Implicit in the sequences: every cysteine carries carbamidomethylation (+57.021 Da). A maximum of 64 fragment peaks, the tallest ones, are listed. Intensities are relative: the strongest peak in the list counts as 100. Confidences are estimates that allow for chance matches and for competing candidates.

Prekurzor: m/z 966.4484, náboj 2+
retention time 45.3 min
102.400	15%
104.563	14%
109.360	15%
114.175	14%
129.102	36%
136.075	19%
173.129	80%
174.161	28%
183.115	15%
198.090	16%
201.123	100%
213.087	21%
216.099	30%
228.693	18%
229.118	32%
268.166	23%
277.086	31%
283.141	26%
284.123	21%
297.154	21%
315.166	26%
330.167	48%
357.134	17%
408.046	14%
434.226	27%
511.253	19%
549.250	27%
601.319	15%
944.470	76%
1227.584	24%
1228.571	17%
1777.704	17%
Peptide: TVEVEM(ox)PADPANLDSEAK, 90%
Mods: oxidation on M6
Elemental formula: C80H130N20O33S
Precursor mass error: -0.4 ppm
Cleavages seen: 6 of 17
Protein: Acetyl-CoA carboxylase, isoform A (Acc, A1Z784)
Protein positions: 2123-2140
Species: Drosophila melanogaster
Precursor neutral mass: 1930.882 Da
Residues the ladder does not order: T1-V2, V4-M6, P7-D9, P10-L13, S15-K18
Identified fragments:
- y1-H2O, 129.102
- a2, 173.129
- b2-H2O, 183.115
- b2, 201.123
- internal DP, 213.087
- internal VE, 229.118
- internal EM(ox), 277.086
- internal PAN, 283.141
- internal PAD, 284.123
- b3, 330.167
- y4, 434.226
- internal PANLD, 511.253
- y5, 549.250
- y9, 944.470
- y12, 1227.584

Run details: The sample was taken from Drosophila melanogaster. Sample details: extract: affinity pull-down. Proteins were subjected to digestion with trypsin. Recorded with HCD fragmentation (instrument: Q Exactive).